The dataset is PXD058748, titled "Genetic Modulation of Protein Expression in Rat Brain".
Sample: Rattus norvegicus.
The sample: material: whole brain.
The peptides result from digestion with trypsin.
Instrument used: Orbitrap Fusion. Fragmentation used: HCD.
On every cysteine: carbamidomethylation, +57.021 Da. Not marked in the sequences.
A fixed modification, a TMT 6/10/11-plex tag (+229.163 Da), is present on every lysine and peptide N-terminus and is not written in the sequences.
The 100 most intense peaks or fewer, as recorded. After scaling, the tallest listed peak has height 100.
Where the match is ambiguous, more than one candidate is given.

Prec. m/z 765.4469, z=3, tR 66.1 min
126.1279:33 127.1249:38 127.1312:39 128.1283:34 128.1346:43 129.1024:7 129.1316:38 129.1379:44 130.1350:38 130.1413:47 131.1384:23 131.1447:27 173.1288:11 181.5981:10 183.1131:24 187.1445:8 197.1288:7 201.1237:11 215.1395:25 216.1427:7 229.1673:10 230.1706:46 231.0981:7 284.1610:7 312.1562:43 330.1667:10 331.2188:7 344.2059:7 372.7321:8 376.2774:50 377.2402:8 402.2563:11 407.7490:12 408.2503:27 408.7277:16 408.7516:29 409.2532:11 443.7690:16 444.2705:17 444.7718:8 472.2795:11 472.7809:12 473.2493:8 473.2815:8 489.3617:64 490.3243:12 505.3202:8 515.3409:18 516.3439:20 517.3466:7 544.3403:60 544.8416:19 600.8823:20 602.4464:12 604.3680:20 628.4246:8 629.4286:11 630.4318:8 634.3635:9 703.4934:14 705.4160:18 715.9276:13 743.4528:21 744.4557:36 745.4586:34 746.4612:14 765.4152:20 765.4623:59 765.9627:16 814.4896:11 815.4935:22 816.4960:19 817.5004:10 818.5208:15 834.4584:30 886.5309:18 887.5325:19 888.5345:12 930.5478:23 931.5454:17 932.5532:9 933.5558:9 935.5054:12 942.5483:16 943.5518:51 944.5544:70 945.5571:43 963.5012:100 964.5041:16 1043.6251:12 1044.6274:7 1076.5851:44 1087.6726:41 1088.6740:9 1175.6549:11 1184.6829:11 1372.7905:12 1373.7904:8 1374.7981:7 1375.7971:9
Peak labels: 376.2774 (y1 +K); 489.3617 (y2 +L); 602.4464 (y3 +I); 703.4934 (y4 +T); 818.5208 (y5 +D); 377.2402 (b1 +F); 490.3243 (b2 +I); 604.3680 (b3 +N); 705.4160 (b4 +T); 834.4584 (b5 +E); 963.5012 (b6 +E); 1076.5851 (b7 +L); 1175.6549 (b8 +V); 935.5054 (a6); 312.1562 (internal TLD-18); 330.1667 (internal TLD); 230.1706 (tag ion); 126.1279 (reporter); 127.1249 (reporter); 127.1312 (reporter); 128.1283 (reporter); 128.1346 (reporter); 129.1316 (reporter); 129.1379 (reporter); 130.1350 (reporter); 130.1413 (reporter); 131.1384 (reporter); 131.1447 (reporter); 964.5041 (b6 isotope)
Hits:
#1 FINTEELVSTLDTILK, 99%
Molecular formula: C99[13C]8H178N20[15N]2O32; Theoretical neutral mass: 2293.3187 Da; Bonds covered: 13 of 15; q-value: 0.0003; From protein: KICSTOR subunit 2 (Kics2, A0ABK0LKT6); Position in protein: 170-185; Order taken from the database: S9-L11